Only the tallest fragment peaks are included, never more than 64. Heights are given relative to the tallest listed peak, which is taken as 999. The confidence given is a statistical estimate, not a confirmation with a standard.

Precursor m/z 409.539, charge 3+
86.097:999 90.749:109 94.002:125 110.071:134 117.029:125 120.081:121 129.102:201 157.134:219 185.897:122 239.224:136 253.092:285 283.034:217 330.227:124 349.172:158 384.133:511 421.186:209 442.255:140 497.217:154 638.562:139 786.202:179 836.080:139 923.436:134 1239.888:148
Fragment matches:
| m/z | ion |
|---|---|
| 421.186 | y3 |
| 253.092 | b2 |
| 384.133 | b3 |
| 497.217 | b4 |
| 129.102 | y1-H2O |
| 86.097 | imm(L/I) |
| 110.071 | imm(H) |
Best hit: DHMLIPVC[Carbamidomethyl]NK - 0.90
Modifications: carbamidomethylation on C8 | Molecular formula: C52H87N15O15S2 | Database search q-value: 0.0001 | Protein's organism: Sparus aurata | Observed mass: 1225.595 Da | Residues whose order the peaks leave open: D1-H2, I5-V7, C8-K10

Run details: Material from Sparus aurata was analysed. Experimental condition: material: liver; trial: net handling; time: 45 days. Peptides were generated by digestion with trypsin. Measurements were performed with Q Exactive as the instrument.